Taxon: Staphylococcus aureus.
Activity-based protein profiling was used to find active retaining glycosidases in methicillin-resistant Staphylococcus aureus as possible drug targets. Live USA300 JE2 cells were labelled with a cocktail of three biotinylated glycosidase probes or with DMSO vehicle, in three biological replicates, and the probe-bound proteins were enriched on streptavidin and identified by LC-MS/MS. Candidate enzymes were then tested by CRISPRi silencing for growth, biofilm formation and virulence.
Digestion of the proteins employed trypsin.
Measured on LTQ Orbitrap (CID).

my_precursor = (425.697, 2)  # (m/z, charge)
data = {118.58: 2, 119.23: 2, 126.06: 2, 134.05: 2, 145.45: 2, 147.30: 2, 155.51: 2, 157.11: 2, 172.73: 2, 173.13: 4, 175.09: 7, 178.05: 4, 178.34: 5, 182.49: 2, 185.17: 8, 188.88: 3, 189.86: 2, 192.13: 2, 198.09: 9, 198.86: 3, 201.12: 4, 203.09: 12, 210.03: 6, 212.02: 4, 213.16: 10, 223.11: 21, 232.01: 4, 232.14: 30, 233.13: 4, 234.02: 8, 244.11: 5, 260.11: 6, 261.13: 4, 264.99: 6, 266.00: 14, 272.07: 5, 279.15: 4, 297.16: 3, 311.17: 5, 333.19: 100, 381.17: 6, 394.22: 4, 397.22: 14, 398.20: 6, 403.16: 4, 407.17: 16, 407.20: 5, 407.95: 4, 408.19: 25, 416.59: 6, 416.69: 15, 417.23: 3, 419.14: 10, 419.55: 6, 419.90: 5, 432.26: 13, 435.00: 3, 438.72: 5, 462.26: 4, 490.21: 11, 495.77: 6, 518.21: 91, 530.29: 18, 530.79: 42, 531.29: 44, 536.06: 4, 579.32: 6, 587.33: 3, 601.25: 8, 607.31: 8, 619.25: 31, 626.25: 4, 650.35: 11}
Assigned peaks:
mz,ion
232.14,y2+ +GR
333.19,y3+ +T
432.26,y4+ +V
579.32,y5+ +F
272.07,b2+ +[Gln->pyro-Glu]-QC[Carbamidomethyl]
419.14,b3+ +F
518.21,b4+ +V
619.25,b5+ +T
157.11,y1-H2O+
601.25,b5-H2O+
490.21,a4+
416.69,precursor-H2O++
173.13,int VT-CO
201.12,int VT
407.17,int C[Carbamidomethyl]FV
Candidate: [Gln->pyro-Glu]-QC[Carbamidomethyl]FVTGR (confidence 0.95)
PTMs: cyclisation to pyroglutamate on the N-terminus and carbamidomethylation on C2
Molecular formula: C36H55N11O11S
Theoretical neutral mass: 849.3803 Da
Intensity explained: 45%
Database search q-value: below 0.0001
Source protein: Large ribosomal subunit protein bL28 (rpmB, P66152)
Order not shown by the fragments: Q1-C2, G6-R7